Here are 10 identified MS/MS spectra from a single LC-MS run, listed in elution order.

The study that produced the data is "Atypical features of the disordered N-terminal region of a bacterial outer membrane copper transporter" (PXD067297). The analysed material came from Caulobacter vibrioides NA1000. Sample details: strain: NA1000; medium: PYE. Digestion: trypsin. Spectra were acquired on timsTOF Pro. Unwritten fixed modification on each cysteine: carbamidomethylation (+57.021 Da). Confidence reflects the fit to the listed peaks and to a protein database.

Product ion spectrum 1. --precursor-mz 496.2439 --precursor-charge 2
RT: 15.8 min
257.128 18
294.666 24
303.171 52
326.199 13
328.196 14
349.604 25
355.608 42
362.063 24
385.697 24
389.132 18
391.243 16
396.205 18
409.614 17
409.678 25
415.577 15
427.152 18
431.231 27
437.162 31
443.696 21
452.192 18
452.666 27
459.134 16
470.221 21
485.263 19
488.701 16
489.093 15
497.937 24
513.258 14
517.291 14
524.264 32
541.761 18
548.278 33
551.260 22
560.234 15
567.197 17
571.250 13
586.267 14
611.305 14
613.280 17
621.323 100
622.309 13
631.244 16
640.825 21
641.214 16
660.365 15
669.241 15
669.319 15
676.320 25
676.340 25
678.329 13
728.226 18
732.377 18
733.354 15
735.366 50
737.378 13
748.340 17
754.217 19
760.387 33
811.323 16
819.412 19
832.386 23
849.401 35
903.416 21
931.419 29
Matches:
  AANNPYVDK (0.98)
Error: -3.8 ppm | Protein match: Lipid A biosynthesis lauroyl acyltransferase (CCNA_02333, A0A0H3C8T4) | Residues: 152-160 | Species: Caulobacter vibrioides
Peak annotations:
b3 257.128
y4 524.264
b6-H2O 613.280
y5 621.323
y6 735.366
y7-NH3 832.386
y7 849.401
y8-NH3 903.416

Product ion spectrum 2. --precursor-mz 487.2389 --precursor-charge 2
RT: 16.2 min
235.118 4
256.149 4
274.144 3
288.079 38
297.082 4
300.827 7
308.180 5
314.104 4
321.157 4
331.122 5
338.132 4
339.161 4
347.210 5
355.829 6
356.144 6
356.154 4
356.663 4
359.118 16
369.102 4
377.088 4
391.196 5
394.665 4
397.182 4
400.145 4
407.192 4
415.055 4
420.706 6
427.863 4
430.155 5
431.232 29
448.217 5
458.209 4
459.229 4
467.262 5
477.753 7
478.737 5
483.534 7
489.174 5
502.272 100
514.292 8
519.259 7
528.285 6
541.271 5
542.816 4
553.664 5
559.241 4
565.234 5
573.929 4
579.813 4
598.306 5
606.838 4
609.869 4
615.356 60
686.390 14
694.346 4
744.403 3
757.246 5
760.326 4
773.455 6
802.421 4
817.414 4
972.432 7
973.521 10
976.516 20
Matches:
  DGDAIAANAR (0.90)
Error: +0.8 ppm | Protein match: Acyl-CoA hydrolase (CCNA_00190, A0A0H3C666) | Residues: 2-11 | Species: Caulobacter vibrioides
Peak annotations:
b3 288.079
y6²⁺ 308.180
a4 331.122
b4 359.118
y4 431.232
y5 502.272
y6 615.356
y7 686.390

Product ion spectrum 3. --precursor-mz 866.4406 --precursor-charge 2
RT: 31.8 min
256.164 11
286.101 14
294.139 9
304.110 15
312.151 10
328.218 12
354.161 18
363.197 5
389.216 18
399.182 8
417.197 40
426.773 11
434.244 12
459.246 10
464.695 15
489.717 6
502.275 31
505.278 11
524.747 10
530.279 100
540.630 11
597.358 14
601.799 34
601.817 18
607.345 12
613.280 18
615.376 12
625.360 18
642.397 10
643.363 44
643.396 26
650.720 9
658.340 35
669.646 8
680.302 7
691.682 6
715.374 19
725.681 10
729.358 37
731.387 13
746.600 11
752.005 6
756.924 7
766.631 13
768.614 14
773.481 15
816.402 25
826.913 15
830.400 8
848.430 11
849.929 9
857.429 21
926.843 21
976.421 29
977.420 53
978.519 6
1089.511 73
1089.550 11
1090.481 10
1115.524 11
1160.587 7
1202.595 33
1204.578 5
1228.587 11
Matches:
  SDTLIILCSSHAATSR (0.99)
Error: +2.6 ppm | Protein match: Tetratricopeptide repeat family protein (CCNA_01479, A0A0H3C7F9) | Residues: 76-91 | Species: Caulobacter vibrioides
Peak annotations:
b3-H2O 286.101
b3 304.110
y3 363.197
b4-H2O 399.182
b4 417.197
y5 505.278
b5 530.279
y11²⁺ 601.799
b6-H2O 625.360
b6 643.363
y12²⁺ 658.340
y7 729.358
y8 816.402
parent-H2O²⁺ 857.429
y9 976.421
y10 1089.511
y11 1202.595

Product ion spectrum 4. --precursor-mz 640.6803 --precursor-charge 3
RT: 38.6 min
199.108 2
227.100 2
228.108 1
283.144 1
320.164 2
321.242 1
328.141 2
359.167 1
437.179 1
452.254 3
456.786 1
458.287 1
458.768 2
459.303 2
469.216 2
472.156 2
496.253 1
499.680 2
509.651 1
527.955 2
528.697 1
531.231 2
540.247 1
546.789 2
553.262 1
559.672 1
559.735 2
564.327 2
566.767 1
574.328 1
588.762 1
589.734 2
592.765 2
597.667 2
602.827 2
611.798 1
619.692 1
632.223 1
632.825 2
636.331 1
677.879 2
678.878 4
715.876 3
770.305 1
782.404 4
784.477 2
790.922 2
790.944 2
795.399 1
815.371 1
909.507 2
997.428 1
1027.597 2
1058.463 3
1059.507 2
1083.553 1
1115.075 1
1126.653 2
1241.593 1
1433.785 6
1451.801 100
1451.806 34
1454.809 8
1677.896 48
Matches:
  EIPEPPMVDQAVRPLTK (0.90)
Error: +0.2 ppm | Protein match: DNA recombination protein RmuC homolog (CCNA_00272, A0A0H3C465) | Residues: 395-411 | Species: Caulobacter vibrioides
Peak annotations:
y8²⁺ 456.786
internal PPMVD 540.247
y16³⁺ 597.667
y12²⁺ 677.879
y14-NH3²⁺ 782.404
y14²⁺ 790.922
y9 1027.597
y10 1126.653
y13-H2O 1433.785
y13 1451.806
y15 1677.896

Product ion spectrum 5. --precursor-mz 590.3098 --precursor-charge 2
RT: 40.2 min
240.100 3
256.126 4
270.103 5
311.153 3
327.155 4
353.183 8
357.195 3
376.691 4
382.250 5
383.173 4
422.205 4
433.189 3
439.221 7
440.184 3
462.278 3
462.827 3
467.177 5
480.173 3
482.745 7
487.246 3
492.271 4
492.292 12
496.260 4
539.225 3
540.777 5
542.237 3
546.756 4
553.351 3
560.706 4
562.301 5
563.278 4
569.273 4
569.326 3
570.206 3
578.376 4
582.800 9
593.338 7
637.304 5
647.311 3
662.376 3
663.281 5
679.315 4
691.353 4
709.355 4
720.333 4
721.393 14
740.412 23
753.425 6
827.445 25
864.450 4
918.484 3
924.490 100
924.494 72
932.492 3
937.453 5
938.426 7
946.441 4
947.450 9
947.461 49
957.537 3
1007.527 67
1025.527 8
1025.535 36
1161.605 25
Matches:
  GPTPSFTGFIR (0.99)
Error: -2.8 ppm | Protein match: Sensor protein FixL (fixL, A0A0H3C7U2) | Residues: 223-233 | Species: Caulobacter vibrioides
Peak annotations:
b3 256.126
b4 353.183
b5-H2O 422.205
y4 492.292
b6-H2O 569.273
y5 593.338
y6 740.412
y7 827.445
y8 924.494
y9-H2O 1007.527
y9 1025.535

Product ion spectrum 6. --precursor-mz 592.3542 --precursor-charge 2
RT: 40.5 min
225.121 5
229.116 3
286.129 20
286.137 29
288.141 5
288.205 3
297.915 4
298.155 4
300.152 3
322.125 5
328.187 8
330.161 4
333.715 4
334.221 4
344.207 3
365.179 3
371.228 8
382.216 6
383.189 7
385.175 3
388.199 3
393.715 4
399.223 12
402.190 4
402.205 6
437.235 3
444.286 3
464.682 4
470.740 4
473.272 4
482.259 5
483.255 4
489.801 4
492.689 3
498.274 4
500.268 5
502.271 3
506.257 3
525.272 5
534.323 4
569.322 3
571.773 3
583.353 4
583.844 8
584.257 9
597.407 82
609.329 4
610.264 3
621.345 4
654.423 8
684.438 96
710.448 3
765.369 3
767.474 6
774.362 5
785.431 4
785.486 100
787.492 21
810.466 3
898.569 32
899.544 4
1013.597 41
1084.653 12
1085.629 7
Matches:
  VADLTSPLVLR (0.99)
Error: -2.8 ppm | Protein match: Periplasmic multidrug efflux lipoprotein (CCNA_03218, A0A0H3CCK1) | Residues: 190-200 | Species: Caulobacter vibrioides
Peak annotations:
internal DL 229.116
b3 286.137
y2 288.205
internal ADL 300.152
y6-H2O²⁺ 333.715
a4 371.228
b4 399.223
b5-H2O 482.259
b5 500.268
parent-H2O²⁺ 583.353
parent-NH3²⁺ 583.844
y5 597.407
y6 684.438
y7-H2O 767.474
y7 785.486
y8 898.569
y9 1013.597

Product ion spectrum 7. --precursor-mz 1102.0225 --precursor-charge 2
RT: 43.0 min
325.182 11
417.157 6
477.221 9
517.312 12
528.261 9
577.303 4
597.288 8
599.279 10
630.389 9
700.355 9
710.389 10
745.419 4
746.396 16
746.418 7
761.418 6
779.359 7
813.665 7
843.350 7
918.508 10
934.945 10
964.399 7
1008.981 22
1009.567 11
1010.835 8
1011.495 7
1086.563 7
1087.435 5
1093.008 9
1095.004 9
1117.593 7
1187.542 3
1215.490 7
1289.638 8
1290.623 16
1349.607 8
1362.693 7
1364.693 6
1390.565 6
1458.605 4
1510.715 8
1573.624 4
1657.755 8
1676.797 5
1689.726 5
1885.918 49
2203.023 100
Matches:
  DAMPIADEAGDEATADLLTQR (0.90)
Error: +8.8 ppm | Protein match: Non-specific DNA-binding protein Dps/iron-binding ferritin-like antioxidant protein/ferroxidase (CCNA_02966, A0A0H3CBW7) | Residues: 121-141 | Species: Caulobacter vibrioides
Peak annotations:
y4 517.312
internal PIADEA 597.288
b6 599.279
y5 630.389
y6 745.419
b8 843.350
y18-NH3²⁺ 934.945
y19²⁺ 1008.981
parent-H2O²⁺ 1093.008
y10 1117.593
b12 1215.490
y12 1289.638
b15 1458.605
b16 1573.624
y16-H2O 1657.755
y18 1885.918
parent 2203.023

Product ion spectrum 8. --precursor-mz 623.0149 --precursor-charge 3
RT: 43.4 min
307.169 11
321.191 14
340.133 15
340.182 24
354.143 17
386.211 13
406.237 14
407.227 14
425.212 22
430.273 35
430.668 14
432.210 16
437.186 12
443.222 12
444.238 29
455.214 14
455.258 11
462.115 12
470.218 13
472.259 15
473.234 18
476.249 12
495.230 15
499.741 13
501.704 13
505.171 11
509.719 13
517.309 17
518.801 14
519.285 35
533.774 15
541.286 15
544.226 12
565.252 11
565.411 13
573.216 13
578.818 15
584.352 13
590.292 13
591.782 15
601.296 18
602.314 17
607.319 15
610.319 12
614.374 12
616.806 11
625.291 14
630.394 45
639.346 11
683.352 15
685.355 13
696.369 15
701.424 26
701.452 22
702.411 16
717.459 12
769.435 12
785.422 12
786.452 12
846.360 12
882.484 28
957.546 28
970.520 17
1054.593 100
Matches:
  AGQSVAVSLPAGQALSGVVR (0.90)
Error: -5.1 ppm | Protein match: RND family efflux transporter, MFP subunit (CCNA_03300, A0A0H3CC02) | Residues: 233-252 | Species: Caulobacter vibrioides
Peak annotations:
y8-H2O²⁺ 406.237
b5-H2O 425.212
y4 430.273
b5 443.222
y5 517.309
y11-H2O²⁺ 518.801
y11-NH3²⁺ 519.285
y12²⁺ 584.352
y6 630.394
y7 701.424
y10 957.546
y11 1054.593

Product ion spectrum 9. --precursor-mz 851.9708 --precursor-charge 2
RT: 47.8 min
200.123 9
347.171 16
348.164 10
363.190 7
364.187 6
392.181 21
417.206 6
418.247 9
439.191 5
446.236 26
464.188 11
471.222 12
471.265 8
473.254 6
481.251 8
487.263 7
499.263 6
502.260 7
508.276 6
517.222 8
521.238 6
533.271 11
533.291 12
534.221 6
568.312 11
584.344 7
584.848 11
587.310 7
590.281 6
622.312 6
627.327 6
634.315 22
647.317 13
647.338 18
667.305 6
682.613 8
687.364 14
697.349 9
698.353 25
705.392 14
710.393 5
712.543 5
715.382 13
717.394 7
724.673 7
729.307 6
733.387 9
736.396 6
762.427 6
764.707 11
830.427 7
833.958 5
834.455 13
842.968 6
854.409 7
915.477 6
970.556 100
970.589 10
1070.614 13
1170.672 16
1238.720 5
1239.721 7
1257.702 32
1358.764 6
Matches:
  FAQVSTVPIINGLTDK (0.99)
Error: -1.8 ppm | Protein match: Ornithine carbamoyltransferase (argF, Q9A653) | Residues: 120-135 | Species: Caulobacter vibrioides
Peak annotations:
b3 347.171
y3 363.190
a4 418.247
b4 446.236
b5 533.271
y5 533.291
b6 634.315
y6 647.338
a7 705.392
b7-H2O 715.382
b7 733.387
b8 830.427
parent-H2O²⁺ 842.968
y9 970.556
y12 1257.702

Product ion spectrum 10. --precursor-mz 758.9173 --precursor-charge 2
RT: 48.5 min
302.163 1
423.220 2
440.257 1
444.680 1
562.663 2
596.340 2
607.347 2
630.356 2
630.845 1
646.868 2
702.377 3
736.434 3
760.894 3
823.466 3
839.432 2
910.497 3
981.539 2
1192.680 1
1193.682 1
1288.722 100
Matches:
  IDPPLASSFITTVR (0.99)
Error: -6.4 ppm | Protein match: Two-component response regulator protein (CCNA_01351, A0A0H3C6A7) | Residues: 212-225 | Species: Caulobacter vibrioides
Peak annotations:
b4 423.220
y11²⁺ 596.340
b6 607.347
y13²⁺ 702.377
y6 736.434
y7 823.466
y8 910.497
y9 981.539
y12 1288.722